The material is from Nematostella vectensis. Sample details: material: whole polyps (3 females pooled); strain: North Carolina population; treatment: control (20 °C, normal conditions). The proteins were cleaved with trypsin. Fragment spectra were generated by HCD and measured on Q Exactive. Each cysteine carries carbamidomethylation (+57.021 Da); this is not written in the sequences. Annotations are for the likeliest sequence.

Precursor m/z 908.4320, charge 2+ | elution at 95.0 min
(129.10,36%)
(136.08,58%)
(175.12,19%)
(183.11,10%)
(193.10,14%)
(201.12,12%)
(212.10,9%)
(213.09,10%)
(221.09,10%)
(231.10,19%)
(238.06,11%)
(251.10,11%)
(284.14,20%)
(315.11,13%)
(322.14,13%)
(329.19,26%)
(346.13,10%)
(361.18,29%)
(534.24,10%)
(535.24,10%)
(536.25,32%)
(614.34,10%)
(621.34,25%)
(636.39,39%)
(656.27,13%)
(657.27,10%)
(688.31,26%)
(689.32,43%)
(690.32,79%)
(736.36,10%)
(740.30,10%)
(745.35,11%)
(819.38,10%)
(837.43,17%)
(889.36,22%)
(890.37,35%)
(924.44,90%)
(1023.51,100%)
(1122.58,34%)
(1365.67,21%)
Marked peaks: 136.08 = immonium Y, 175.12 = y(1), 193.10 = a(2), 213.09 = int TE-H2O, 221.09 = b(2), 231.10 = int TE, 322.14 = b(3), 346.13 = int TED, 361.18 = y(3), 621.34 = y(5), 736.36 = y(6), 924.44 = y(8), 1023.51 = y(9), 1122.58 = y(10), 1365.67 = y(12)
Top hit: GYTEDQVVSTDFIGER
Certainty: secure
Modifications: none
Chemical formula: C78H118N20O30
Theoretical neutral mass: 1814.8323 Da
Intensity explained: 47%
Protein match: Glyceraldehyde-3-phosphate dehydrogenase (NEMVEDRAFT_v1g243086, A7S5Y2)
Taxon: Nematostella vectensis
Measured neutral mass: 1814.849 Da
Peptide ends: one end was not made by the enzyme